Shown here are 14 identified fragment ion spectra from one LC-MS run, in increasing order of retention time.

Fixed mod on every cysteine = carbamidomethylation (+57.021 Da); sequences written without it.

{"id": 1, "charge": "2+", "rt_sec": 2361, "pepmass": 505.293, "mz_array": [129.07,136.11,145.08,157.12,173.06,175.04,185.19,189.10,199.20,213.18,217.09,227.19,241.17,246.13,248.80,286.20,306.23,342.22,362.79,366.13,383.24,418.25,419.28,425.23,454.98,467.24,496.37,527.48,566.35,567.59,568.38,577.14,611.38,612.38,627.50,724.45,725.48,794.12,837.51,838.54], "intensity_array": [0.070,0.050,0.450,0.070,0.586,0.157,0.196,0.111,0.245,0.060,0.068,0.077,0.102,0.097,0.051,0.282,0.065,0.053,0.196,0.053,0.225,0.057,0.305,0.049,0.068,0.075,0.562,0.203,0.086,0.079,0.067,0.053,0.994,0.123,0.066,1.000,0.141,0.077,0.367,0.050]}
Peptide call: TAIIDIHAR [high]
Order not fixed by the main ion series: none
Explained peaks: a2 = 145.08, y1-H2O = 157.12, b2 = 173.06, y1 = 175.04, y2 = 246.13, y4 2+ = 248.80, b3 = 286.20, y5 2+ = 306.23, y6 2+ = 362.79, y3-NH3 = 366.13, y3 = 383.24, b8 2+ = 418.25, y7 2+ = 419.28, y8 2+ = 454.98, y5 = 611.38, y5 iso1 = 612.38, b6 = 627.50, y6 = 724.45, y6 iso1 = 725.48, y7 = 837.51, y7 iso1 = 838.54

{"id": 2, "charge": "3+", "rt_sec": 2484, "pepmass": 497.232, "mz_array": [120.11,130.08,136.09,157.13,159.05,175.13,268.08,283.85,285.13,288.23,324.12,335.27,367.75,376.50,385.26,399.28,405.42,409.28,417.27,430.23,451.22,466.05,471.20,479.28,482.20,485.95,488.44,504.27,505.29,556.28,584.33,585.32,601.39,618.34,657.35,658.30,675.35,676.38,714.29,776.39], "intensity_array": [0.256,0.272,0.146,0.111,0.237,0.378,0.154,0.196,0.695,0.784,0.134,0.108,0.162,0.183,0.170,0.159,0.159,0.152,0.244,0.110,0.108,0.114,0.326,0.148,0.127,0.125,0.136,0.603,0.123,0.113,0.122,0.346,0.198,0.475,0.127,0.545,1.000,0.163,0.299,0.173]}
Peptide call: FHWNETGNSEIR [high]
Order not fixed by the main ion series: F1-H2
Explained peaks: F immonium = 120.11, y1-H2O = 157.13, W immonium = 159.05, y1 = 175.13, b2 = 285.13, y2 = 288.23, y3-H2O or b6-H2O 2+ = 399.28, y3 = 417.27, b3 = 471.20, y4 = 504.27, y4 iso1 = 505.29, b4 = 585.32, y5 = 618.34, y6-H2O = 657.35, b11 2+ = 658.30, y6 = 675.35, y6 iso1 = 676.38, b5 = 714.29, y7 = 776.39

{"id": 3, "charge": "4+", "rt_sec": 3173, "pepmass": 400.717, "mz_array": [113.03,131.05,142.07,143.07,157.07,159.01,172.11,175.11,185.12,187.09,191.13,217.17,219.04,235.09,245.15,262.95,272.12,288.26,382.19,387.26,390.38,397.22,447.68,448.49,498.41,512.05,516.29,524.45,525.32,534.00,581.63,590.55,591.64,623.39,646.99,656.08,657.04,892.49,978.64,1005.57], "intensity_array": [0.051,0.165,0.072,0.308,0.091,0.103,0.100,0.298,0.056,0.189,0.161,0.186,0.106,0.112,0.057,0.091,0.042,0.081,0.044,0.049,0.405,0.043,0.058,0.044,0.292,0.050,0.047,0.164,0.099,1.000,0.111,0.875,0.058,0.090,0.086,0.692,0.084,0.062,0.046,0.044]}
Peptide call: ASMMLATDRVHVLR [high]
Order not fixed by the main ion series: A1-S2
Explained peaks: a2 = 131.05, y1-H2O = 157.07, b2 = 159.01, y1 = 175.11, y4 2+ = 262.95, b3-H2O = 272.12, y2 = 288.26, y3 = 387.26, y6 2+ = 390.38, y7 2+ = 447.68, y8 2+ = 498.41, b5-H2O = 516.29, y4 = 524.45, y9 2+ = 534.00, y10-H2O 2+ = 581.63, y10 2+ = 590.55, y5 = 623.39, y11-H2O 2+ = 646.99, y11 2+ = 656.08

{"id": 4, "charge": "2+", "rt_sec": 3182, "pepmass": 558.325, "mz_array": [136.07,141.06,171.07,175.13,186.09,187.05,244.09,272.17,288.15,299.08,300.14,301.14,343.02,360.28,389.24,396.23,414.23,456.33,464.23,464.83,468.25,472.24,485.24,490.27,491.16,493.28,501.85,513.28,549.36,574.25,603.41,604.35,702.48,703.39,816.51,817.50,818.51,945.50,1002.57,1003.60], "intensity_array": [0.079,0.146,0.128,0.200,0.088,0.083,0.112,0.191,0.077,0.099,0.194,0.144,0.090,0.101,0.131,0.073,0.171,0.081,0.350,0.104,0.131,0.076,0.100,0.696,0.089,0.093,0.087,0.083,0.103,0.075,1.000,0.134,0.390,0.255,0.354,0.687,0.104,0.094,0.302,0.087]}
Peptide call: LGQDVITTIR [high]
Order not fixed by the main ion series: none
Explained peaks: b2 = 171.07, y1 = 175.13, y2 = 288.15, b3 = 299.08, y3 = 389.24, b4-H2O = 396.23, b4 = 414.23, y4-H2O = 472.24, a5 = 485.24, y4 = 490.27, y4 iso1 = 491.16, y9 2+ = 501.85, b5 = 513.28, prec-H2O 2+ = 549.36, y5 = 603.41, y5 iso1 = 604.35, y6 = 702.48, y7 = 817.50, y7 iso1 = 818.51, y8 = 945.50, y9 = 1002.57, y9 iso1 = 1003.60

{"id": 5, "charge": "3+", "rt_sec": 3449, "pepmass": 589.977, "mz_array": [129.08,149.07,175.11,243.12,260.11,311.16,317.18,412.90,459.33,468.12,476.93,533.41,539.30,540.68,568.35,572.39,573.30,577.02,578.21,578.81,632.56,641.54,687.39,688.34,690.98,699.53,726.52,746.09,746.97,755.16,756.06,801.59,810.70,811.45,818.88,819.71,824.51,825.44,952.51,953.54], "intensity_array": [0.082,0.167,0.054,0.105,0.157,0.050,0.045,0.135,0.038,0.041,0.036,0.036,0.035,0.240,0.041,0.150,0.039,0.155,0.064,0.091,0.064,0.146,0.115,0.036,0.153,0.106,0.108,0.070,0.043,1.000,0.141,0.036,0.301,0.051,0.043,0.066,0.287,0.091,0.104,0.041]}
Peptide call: MQGAVESLKHDLNGLR [high]
Order not fixed by the main ion series: N13-L15
Explained peaks: y1 = 175.11, b2-NH3 = 243.12, b2 = 260.11, b3 = 317.18, y7 2+ = 412.90, y4 = 459.33, y8 2+ = 476.93, y9 2+ = 533.41, y5 = 572.39, y5 iso1 = 573.30, y10 2+ = 577.02, y11 2+ = 641.54, y6 = 687.39, y6 iso1 = 688.34, y12 2+ = 690.98, y13 2+ = 726.52, y14-H2O 2+ = 746.09, y14 2+ = 755.16, y15 2+ = 818.88, y7 = 824.51, y7 iso1 = 825.44, y8 = 952.51, y8 iso1 = 953.54

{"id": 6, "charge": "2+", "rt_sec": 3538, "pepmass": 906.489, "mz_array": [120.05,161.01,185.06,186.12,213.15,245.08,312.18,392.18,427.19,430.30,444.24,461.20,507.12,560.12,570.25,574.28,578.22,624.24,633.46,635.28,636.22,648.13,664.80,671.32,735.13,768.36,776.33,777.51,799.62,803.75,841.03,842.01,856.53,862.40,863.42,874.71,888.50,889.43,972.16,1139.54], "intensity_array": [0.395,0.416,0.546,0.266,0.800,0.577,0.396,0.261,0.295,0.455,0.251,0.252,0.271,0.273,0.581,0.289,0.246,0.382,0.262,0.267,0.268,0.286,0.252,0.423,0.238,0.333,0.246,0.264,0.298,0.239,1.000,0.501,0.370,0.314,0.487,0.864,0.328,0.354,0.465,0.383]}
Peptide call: VIVVDM[+15.9949]PDAGQAGVVVAR [fairly high]
Order not fixed by the main ion series: V1-I2, V4-M6, P7-A9, A12-V14, V15-R18
Explained peaks: a2 = 185.06, b2 = 213.15, b3 = 312.18, y4-NH3 = 427.19, y4 = 444.24, y12 2+ = 570.25, y7 = 671.32, y8 = 799.62, y9 = 856.53, y12 = 1139.54

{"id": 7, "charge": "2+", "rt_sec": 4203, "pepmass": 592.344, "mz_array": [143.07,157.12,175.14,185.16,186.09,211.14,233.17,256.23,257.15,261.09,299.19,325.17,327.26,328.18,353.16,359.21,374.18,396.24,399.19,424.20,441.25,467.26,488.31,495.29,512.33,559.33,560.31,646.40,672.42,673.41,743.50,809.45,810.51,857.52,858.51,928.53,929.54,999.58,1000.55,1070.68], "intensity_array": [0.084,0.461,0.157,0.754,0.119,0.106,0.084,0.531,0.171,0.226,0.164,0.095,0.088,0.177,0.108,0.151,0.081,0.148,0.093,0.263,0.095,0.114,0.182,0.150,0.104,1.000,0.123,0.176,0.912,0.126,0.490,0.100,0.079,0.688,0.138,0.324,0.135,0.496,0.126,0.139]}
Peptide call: IAAANAIAELAR [high]
Order not fixed by the main ion series: L10-A11
Explained peaks: a2 = 157.12, y1 = 175.14, b2 = 185.16, b3 = 256.23, a4 = 299.19, b4 = 327.26, y3 = 359.21, b5-NH3 = 424.20, b5 = 441.25, y4 = 488.31, b6-NH3 = 495.29, b6 = 512.33, y5 = 559.33, y5 iso1 = 560.31, y6 = 672.42, y6 iso1 = 673.41, y7 = 743.50, y8 = 857.52, y8 iso1 = 858.51, y9 = 928.53, y9 iso1 = 929.54, y10 = 999.58, y10 iso1 = 1000.55, y11 = 1070.68

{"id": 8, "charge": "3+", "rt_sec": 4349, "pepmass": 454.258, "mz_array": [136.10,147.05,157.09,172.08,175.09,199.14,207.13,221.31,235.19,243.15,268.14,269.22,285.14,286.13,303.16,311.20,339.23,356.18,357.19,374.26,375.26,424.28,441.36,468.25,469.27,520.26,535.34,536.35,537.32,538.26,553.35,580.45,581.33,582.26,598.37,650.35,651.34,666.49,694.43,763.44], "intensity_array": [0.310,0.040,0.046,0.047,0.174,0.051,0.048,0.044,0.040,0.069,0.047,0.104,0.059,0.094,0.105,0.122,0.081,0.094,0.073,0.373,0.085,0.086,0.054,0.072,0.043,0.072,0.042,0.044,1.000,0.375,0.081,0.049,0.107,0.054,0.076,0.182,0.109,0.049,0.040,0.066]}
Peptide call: LANGIELIYAQR [high]
Order not fixed by the main ion series: L1-I5
Explained peaks: Y immonium = 136.10, y1 = 175.09, y4 2+ = 269.22, y2-H2O = 285.14, y2-NH3 = 286.13, y2 = 303.16, b4-NH3 = 339.23, b4 or b7 2+ = 356.18, y3 = 374.26, y3 iso1 = 375.26, b5 = 469.27, y4-NH3 = 520.26, y4 = 537.32, y4 iso1 = 538.26, b6 = 598.37, y5 = 650.35, y6 = 763.44

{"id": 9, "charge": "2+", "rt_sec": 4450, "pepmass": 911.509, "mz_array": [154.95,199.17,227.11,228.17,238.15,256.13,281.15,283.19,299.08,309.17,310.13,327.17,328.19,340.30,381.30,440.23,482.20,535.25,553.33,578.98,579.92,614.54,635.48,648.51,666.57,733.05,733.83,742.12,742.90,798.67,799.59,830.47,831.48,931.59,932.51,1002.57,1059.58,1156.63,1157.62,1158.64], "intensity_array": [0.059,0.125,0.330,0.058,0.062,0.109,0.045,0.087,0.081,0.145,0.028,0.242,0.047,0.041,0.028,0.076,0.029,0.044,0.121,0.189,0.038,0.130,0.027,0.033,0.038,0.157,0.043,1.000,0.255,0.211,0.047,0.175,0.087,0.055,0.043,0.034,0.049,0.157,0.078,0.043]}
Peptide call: ILIPGTAPGATPLSSAAER [high]
Order not fixed by the main ion series: P4-T6, P12-R19
Explained peaks: a2 = 199.17, b2 = 227.11, b3 = 340.30, y12 2+ = 578.98, y13 2+ = 614.54, b7-H2O = 648.51, b7 = 666.57, y16-H2O 2+ = 733.05, y16 2+ = 742.12, y17 2+ = 798.67, y8 = 830.47, y8 iso1 = 831.48, y9 = 931.59, y10 = 1002.57, y11 = 1059.58, y12 = 1156.63, y12 iso1 = 1157.62

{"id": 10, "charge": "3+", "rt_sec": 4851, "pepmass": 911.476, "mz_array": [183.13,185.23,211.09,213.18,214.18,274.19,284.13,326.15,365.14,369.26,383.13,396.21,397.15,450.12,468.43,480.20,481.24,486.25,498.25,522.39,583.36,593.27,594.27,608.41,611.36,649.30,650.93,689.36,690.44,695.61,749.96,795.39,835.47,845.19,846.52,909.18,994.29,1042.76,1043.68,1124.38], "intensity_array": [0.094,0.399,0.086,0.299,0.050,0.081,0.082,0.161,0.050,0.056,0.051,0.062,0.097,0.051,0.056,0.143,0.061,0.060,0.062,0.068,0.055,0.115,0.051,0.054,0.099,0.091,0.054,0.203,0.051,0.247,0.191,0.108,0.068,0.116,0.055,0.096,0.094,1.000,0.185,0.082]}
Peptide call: VLASDYPGLQVIVADDGSKDGTSAVVR [fairly high]
Order not fixed by the main ion series: V1-L2, S4-D5, G8-L9, I12-D20, G21-V25, V26-R27
Explained peaks: a2 = 185.23, b2 = 213.18, y2 = 274.19, b3 = 284.13, b5 = 486.25, b6 = 649.30, y7 = 689.36, y7 iso1 = 690.44, y21 3+ = 695.61, y22 3+ = 749.96, y16 2+ = 795.39, y17 2+ = 845.19, y18 2+ = 909.18, y20 2+ = 994.29, y21 2+ = 1042.76, y22 2+ = 1124.38

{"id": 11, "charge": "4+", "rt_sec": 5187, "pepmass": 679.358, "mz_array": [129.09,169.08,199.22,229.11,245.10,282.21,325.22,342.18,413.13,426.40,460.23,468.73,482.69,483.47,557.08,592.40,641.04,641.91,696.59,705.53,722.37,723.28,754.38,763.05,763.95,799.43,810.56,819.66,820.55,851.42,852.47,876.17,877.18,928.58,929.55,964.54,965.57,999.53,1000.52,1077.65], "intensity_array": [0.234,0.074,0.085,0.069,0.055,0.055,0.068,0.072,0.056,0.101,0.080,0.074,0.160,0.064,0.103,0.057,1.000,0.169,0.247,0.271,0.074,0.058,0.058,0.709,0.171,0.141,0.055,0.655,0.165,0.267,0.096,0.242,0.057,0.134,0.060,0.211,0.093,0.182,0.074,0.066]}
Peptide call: KPVAGGPDELLLDEPALAEGKEYFR [high]
Order not fixed by the main ion series: K1-V3, A4-D8, G20-R25
Explained peaks: b3 = 325.22, b9 2+ = 426.40, b10 2+ = 482.69, y9 2+ = 557.08, y10 2+ = 592.40, y11 2+ = 641.04, y12-H2O 2+ = 696.59, y12 2+ = 705.53, b8 = 722.37, y13 2+ = 763.05, y6 = 799.43, y14-H2O 2+ = 810.56, y14 2+ = 819.66, b9 = 851.42, b9 iso1 = 852.47, y15 2+ = 876.17, y7 = 928.58, y7 iso1 = 929.55, b10 = 964.54, b10 iso1 = 965.57, y8 = 999.53, y8 iso1 = 1000.52, b11 = 1077.65

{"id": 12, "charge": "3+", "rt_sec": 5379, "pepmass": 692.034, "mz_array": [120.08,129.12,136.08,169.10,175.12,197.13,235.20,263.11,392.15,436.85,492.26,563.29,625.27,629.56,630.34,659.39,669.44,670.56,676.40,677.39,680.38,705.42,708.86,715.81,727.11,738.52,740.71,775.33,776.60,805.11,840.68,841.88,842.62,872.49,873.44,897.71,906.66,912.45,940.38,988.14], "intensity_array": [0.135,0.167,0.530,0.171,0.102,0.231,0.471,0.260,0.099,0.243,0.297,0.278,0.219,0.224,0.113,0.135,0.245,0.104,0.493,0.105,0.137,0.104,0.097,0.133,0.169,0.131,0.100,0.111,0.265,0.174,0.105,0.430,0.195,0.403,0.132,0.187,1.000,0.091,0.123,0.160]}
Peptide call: VYEMVDRPLVPVIAGMER [high]
Order not fixed by the main ion series: R7-V10, G15-E17
Explained peaks: Y immonium = 136.08, y1 = 175.12, a2 = 235.20, b2 = 263.11, b3 = 392.15, y8 2+ = 436.85, y4 = 492.26, y5 = 563.29, y6-NH3 or y17 3+ = 659.39, y12 2+ = 669.44, y6 = 676.40, y6 iso1 = 677.39, y13 2+ = 727.11, y7 = 775.33, y14 2+ = 776.60, y15 2+ = 841.88, y8 = 872.49, y8 iso1 = 873.44, y16 2+ = 906.66, y17 2+ = 988.14

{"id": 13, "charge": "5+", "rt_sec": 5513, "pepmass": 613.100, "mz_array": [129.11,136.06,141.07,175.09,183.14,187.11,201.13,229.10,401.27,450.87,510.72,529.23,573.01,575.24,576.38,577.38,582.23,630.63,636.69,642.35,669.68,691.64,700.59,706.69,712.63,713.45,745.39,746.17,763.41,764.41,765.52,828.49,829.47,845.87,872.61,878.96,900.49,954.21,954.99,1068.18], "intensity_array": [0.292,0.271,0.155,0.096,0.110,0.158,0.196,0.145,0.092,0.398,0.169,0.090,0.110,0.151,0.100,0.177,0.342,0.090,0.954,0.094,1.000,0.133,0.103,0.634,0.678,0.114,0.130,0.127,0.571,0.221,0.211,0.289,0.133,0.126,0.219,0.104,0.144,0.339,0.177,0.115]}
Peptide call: ADLKVGDEVEVYVDRVENMHGEAMLSR [high]
Order not fixed by the main ion series: A1-D2, L3-K4, G6-E8, V13-D14, R15-M19, G21-E22, A23-S26
Explained peaks: Y immonium = 136.06, y1 = 175.09, b2 = 187.11, y8 2+ = 450.87, y13 3+ = 510.72, y5 = 577.38, y15 3+ = 582.23, y16 3+ = 636.69, y17 3+ = 669.68, b13-H2O 2+ = 700.59, y18 3+ = 712.63, y7-H2O or y19 3+ = 745.39, y7 = 763.41, y7 iso1 = 764.41, b8 = 828.49, b8 iso1 = 829.47, y22 3+ = 845.87, y15 2+ = 872.61, y23 3+ = 878.96, y8 = 900.49, y16 2+ = 954.21, y18 2+ = 1068.18

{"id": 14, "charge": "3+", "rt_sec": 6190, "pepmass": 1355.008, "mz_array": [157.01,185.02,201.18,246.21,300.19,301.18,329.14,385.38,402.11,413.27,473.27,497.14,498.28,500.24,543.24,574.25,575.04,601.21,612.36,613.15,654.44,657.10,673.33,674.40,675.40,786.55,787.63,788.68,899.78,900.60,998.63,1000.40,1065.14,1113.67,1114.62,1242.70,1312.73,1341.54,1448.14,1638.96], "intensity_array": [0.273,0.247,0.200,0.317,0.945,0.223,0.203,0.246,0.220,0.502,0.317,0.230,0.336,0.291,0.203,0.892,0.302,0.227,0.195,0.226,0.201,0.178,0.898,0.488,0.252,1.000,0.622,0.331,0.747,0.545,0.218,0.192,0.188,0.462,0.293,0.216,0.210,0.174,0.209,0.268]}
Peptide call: ALDLSQCGPVEGFDANIKGSNDYADIAGADVIIVTAGVAR [fairly high]
Order not fixed by the main ion series: A1-L2, Q6-I26, A27-A29, G37-V38, A39-R40
Explained peaks: a2 or y1-H2O = 157.01, b2 = 185.02, y2 = 246.21, b3 = 300.19, y4 = 402.11, b4 = 413.27, y5 = 473.27, b5 = 500.24, y6 = 574.25, y14 2+ = 657.10, y7 = 673.33, y7 iso1 = 674.40, y8 = 786.55, y8 iso1 = 787.63, y9 = 899.78, y9 iso1 = 900.60, y10 = 998.63, y11 = 1113.67, y11 iso1 = 1114.62, y14 = 1312.73

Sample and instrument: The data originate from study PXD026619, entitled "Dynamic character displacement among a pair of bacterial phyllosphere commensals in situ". The study's record names Rhizobium sp. Leaf68 and Sphingomonas sp. Leaf257. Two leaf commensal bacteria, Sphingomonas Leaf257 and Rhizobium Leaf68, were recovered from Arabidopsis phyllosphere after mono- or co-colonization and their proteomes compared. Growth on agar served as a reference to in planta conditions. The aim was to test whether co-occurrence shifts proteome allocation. The proteins had been digested by trypsin. Instrument: Orbitrap Fusion, HCD. Fragment m/z values are accurate only to about 0.5.